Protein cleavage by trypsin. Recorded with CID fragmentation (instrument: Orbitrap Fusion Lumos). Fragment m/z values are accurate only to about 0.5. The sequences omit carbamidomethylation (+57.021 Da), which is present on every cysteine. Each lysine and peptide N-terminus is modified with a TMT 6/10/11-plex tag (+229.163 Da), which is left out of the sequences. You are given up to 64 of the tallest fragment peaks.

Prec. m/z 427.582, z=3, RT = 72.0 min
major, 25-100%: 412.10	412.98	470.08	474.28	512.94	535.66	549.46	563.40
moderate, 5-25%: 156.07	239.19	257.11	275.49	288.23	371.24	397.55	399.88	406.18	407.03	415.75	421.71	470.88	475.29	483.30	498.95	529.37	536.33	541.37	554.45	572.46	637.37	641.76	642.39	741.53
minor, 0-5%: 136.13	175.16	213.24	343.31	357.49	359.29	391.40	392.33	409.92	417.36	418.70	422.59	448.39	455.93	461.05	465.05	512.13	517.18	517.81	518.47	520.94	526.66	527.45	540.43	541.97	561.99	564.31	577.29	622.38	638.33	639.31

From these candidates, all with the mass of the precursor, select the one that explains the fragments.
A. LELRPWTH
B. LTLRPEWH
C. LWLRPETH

C fits best. Number of matched b and y ions: 9 for A, 7 for B and 12 for C.

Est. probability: 99%
Assigned peaks:
  156.07 y1
  257.11 y2
  483.30 y4
  470.08 y7^2
  343.31 b1
  529.37 b2
  642.39 b3
  399.88 b4^2
  448.39 b5^2
  512.94 b6^2
  563.40 b7^2
  239.19 y2-H2O
  554.45 b7-H2O^2
  421.71 precursor-H2O^3